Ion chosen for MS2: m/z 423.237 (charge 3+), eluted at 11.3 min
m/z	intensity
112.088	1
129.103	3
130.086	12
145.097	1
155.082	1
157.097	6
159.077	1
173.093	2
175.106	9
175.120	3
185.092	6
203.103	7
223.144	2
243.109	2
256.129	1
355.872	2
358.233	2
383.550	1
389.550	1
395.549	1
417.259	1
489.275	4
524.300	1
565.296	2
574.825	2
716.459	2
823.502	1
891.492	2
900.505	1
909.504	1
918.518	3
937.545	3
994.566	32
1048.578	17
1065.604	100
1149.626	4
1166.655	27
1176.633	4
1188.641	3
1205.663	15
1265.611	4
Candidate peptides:
1. TTAGNLKNHRR, 99%
PTMs: none
Calculated monoisotopic mass: 1266.6905 Da
Explained intensity: 77%
Protein's organism: Homo sapiens
Precursor neutral mass: 1266.689 Da
Fragment assignments:
112.088	imm R-NH3
145.097	TA-CO internal
155.082	TA-H2O internal
173.093	TA internal
175.106	a2
175.120	y1
185.092	b2-H2O
203.103	b2
243.109	AGN internal
256.129	b3-H2O
355.872	y9³⁺
489.275	y8-NH3²⁺
565.296	y4-NH3
574.825	y10-H2O²⁺
823.502	y6
937.545	y7
994.566	y8
1048.578	y9-NH3
1065.604	y9
1149.626	y10-NH3
1166.655	y10

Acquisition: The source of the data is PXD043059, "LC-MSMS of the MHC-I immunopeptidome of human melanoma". Taxon: Homo sapiens. Sample preparation did not include digestion with a protease. Spectra were acquired on orbitrap.